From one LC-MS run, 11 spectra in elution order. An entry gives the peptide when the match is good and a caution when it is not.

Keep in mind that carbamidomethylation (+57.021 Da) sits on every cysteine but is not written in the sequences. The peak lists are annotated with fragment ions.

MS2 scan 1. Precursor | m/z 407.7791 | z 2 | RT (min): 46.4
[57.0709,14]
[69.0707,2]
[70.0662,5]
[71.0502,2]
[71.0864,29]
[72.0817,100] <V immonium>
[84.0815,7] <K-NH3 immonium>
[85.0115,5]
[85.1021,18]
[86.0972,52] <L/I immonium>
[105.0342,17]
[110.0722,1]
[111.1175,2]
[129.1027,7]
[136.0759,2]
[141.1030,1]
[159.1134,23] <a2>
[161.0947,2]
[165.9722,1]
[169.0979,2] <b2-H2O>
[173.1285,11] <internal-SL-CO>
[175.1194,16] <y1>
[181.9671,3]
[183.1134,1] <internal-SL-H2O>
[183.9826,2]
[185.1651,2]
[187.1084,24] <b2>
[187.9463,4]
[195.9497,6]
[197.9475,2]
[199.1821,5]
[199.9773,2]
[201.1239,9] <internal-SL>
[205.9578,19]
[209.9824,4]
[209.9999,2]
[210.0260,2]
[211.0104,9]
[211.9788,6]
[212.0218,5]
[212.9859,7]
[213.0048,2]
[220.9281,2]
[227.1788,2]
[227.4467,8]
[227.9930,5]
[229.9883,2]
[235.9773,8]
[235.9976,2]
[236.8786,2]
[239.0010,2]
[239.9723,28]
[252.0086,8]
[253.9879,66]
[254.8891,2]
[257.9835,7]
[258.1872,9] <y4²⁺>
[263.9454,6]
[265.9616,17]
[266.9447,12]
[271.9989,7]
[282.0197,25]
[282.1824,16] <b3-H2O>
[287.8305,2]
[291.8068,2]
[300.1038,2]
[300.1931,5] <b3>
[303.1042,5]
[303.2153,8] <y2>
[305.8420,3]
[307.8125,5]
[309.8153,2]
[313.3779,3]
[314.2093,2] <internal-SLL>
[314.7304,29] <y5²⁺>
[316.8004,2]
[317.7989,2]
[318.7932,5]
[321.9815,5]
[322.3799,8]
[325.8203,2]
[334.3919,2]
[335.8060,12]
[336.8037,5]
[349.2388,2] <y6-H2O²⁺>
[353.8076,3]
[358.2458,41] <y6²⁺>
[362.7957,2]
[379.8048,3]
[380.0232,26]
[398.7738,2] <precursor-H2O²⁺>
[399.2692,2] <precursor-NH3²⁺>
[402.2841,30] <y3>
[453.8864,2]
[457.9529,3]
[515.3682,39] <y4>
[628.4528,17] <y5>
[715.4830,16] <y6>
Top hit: VSLLVKR (0.85)
Mods: none
Cleavages seen: 6 of 6

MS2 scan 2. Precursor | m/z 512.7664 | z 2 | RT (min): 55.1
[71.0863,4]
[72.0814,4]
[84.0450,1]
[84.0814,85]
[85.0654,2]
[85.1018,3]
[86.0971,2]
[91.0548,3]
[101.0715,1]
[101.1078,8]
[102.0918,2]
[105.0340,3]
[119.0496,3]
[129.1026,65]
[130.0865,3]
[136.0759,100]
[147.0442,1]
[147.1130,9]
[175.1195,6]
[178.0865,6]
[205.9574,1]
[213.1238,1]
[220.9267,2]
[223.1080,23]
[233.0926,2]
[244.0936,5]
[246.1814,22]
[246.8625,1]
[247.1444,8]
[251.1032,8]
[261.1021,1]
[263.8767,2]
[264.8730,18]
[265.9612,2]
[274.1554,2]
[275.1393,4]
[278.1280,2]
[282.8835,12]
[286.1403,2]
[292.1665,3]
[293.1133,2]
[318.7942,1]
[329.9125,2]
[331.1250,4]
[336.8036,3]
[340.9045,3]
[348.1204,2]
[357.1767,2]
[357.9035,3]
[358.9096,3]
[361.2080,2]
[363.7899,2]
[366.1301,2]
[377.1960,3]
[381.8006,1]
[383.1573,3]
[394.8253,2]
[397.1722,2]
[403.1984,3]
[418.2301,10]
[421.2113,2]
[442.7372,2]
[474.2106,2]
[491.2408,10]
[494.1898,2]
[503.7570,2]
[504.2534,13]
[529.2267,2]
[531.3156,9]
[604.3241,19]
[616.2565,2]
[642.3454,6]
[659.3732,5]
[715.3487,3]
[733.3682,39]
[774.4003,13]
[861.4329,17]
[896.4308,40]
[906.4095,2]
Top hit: no peptide assigned

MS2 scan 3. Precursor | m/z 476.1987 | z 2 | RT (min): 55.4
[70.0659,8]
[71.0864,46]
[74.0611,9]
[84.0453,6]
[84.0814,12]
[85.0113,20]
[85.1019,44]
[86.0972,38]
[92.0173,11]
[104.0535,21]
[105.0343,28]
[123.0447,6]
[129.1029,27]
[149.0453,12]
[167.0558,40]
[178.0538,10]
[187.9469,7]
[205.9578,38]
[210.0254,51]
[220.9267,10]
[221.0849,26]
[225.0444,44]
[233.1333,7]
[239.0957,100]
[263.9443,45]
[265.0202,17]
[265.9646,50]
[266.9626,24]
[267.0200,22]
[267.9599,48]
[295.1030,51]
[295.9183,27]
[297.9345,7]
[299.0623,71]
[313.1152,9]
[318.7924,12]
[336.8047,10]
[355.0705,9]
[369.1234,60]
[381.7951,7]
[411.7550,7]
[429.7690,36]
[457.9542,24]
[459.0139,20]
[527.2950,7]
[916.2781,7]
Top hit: no reliable match

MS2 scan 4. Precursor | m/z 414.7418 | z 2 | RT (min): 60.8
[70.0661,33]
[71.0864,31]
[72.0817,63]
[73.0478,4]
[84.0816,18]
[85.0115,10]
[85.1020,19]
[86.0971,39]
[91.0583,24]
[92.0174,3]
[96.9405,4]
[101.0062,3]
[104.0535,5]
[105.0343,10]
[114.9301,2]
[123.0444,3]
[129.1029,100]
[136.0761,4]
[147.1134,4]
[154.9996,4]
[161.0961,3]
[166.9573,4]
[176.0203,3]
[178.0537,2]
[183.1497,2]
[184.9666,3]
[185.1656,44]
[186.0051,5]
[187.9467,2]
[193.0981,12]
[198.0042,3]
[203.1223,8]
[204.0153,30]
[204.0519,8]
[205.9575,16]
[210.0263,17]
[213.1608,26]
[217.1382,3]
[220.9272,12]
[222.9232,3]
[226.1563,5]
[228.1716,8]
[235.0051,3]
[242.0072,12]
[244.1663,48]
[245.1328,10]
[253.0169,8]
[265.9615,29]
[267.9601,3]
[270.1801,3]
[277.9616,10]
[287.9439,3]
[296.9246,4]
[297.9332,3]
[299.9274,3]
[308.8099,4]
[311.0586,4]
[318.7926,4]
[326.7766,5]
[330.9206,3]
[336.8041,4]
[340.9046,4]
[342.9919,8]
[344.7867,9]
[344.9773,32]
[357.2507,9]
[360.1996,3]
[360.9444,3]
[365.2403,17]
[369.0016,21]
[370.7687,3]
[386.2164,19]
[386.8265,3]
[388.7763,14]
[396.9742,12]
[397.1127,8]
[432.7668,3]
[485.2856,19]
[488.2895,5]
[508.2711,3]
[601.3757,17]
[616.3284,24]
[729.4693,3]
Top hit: unassigned

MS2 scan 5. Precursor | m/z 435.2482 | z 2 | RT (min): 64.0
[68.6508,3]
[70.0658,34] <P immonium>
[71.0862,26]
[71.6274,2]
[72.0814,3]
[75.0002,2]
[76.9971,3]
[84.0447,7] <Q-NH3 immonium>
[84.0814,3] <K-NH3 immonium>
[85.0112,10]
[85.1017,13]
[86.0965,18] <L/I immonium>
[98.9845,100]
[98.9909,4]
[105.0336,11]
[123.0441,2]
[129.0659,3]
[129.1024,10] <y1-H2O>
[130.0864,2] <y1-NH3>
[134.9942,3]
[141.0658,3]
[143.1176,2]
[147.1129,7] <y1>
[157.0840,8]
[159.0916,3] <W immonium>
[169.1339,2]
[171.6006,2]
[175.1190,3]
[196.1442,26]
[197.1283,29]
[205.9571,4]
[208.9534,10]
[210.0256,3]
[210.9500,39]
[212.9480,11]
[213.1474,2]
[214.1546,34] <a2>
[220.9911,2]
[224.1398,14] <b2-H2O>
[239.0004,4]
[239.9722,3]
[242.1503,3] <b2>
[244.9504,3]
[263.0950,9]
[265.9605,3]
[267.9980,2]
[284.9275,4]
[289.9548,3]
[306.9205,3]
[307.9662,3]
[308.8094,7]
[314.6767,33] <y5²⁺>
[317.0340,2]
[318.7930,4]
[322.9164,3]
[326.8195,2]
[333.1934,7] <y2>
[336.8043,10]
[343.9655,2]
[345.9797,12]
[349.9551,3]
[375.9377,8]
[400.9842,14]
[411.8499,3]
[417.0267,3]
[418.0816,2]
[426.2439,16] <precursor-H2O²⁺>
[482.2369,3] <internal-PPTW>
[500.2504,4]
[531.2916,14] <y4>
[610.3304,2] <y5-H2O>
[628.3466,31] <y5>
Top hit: QLPPTWK (0.40)

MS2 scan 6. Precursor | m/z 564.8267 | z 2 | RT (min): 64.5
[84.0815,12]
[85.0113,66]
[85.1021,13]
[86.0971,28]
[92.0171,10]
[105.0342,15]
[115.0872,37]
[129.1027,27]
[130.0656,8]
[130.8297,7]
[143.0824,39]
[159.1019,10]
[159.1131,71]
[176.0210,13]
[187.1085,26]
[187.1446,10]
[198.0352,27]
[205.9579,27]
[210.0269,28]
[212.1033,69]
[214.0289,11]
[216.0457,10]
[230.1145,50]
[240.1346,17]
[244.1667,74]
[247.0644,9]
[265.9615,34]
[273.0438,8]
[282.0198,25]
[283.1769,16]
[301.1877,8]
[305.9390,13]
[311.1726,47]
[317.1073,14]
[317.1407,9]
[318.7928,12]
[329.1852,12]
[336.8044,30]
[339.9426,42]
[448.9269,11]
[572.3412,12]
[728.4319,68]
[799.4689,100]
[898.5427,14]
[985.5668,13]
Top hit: none found

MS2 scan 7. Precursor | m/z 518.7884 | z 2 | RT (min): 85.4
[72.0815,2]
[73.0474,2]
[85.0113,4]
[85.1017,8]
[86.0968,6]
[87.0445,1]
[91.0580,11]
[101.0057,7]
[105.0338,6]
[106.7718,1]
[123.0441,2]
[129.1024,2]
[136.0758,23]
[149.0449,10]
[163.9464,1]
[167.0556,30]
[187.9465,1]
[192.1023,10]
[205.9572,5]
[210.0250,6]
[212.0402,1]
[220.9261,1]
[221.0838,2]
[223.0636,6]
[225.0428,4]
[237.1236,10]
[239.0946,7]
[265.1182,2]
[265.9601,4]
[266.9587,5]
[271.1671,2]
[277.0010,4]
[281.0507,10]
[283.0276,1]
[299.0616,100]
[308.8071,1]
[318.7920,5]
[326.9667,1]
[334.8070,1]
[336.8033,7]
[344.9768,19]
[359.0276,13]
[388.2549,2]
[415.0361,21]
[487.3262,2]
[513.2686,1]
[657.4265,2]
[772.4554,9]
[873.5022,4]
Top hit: none found

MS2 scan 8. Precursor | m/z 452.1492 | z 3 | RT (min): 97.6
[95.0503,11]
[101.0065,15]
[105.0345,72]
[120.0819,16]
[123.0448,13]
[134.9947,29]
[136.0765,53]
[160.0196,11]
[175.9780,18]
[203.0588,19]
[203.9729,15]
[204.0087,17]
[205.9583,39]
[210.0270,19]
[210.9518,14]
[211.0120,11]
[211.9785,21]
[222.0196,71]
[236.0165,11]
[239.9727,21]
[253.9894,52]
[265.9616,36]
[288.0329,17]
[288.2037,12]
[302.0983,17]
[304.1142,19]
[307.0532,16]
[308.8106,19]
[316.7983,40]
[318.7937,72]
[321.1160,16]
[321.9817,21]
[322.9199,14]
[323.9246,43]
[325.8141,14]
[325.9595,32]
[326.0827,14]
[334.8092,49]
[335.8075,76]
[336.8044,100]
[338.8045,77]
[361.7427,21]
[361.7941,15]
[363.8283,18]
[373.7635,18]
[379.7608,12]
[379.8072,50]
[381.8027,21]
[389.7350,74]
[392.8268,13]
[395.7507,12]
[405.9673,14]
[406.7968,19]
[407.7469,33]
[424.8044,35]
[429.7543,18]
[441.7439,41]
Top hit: no confident match

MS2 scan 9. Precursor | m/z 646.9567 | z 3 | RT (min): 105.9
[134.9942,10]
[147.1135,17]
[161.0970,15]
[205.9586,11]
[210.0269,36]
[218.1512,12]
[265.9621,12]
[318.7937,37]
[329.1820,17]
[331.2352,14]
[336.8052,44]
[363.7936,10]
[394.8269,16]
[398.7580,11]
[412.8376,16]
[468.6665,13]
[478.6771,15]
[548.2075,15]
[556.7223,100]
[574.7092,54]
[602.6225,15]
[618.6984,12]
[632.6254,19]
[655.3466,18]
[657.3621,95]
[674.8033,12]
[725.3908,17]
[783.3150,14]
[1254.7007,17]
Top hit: unidentified

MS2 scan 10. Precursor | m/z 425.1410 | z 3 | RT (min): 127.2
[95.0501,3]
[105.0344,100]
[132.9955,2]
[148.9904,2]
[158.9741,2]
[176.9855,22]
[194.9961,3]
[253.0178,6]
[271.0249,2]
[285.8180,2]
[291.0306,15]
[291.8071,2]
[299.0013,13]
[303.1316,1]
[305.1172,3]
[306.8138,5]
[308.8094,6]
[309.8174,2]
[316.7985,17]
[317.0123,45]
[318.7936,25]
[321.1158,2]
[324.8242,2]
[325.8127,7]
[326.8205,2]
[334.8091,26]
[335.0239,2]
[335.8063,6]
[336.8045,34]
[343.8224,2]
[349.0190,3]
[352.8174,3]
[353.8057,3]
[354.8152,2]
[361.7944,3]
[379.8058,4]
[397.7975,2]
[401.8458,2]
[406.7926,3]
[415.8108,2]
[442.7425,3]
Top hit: unassigned

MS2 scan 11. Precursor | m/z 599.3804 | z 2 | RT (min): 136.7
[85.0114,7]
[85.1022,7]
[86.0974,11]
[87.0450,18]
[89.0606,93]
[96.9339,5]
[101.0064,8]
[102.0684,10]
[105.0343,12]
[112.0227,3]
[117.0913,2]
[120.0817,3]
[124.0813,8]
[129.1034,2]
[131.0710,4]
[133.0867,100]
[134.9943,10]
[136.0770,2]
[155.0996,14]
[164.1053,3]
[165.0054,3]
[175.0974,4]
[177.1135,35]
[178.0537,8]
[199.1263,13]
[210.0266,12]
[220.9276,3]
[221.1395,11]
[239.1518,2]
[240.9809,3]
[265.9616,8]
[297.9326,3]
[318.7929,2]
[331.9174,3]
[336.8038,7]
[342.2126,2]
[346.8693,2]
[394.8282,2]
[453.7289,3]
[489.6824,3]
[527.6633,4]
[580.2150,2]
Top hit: unassigned

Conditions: Species listed for the study: Leishmania tarentolae and Trypanosoma cruzi strain CL Brener. The study determines the cryo-EM structure of the 43S pre-initiation complex from Trypanosoma cruzi and compares features with mammals. Mass spectrometry identified the protein composition of purified initiation complexes, including a kinetoplastid-specific DDX60-like helicase. Protein digestion was performed with trypsin. MS/MS acquired on Q Exactive.